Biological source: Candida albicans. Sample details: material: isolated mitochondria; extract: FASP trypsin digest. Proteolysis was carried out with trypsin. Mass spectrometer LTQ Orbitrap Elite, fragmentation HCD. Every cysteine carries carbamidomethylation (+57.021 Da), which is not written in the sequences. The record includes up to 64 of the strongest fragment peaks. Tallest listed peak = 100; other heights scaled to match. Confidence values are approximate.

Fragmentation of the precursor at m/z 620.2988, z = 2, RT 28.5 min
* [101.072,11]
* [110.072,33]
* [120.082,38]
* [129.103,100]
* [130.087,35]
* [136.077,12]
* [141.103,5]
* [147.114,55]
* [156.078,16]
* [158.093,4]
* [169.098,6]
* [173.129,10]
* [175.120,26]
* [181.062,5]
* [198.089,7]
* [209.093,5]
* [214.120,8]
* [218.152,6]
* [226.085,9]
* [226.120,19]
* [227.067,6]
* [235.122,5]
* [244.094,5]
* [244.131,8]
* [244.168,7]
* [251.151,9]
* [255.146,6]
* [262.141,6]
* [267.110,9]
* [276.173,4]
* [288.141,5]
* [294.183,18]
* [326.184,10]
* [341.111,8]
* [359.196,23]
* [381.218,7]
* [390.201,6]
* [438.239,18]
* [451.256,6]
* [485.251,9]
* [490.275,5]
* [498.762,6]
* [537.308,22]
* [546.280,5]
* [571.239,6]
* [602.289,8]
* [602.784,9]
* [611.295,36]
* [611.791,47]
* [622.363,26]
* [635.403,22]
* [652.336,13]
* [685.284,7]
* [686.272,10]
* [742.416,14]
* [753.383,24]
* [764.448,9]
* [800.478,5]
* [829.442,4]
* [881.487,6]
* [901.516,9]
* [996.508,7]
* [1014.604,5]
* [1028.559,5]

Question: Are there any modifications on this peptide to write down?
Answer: None to report.

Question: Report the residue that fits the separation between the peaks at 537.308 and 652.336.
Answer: The spacing of 115.028 matches aspartate (D), whose residue mass is 115.027.

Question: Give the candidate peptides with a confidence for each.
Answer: QDDKTDVGSFK
Match probability: 0.99

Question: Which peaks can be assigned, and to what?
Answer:
- a1, 101.072
- imm F, 120.082
- y1-H2O, 129.103
- y1-NH3, 130.087
- y1, 147.114
- b2-H2O, 226.085
- b2-NH3, 227.067
- b2, 244.094
- int(DK), 244.131
- y2-H2O, 276.173
- y2, 294.183
- b3-H2O, 341.111
- y3, 381.218
- y4, 438.239
- y9^2, 498.762
- y5, 537.308
- b5-NH3, 571.239
- p-H2O^2, 611.295
- p-NH3^2, 611.791
- y6, 652.336
- b6-H2O, 685.284
- b6-NH3, 686.272
- y7, 753.383
- y8, 881.487
- y9, 996.508

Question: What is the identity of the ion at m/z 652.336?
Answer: Peak at m/z 652.336, assigned y6: the last 6 residues (DVGSFK), charge 1+.

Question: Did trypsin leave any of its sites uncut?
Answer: missed=1; after K4.

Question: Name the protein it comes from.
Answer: Oxidoreductase (CAALFM_C502740WA, Q5AG85), residues 55 to 65.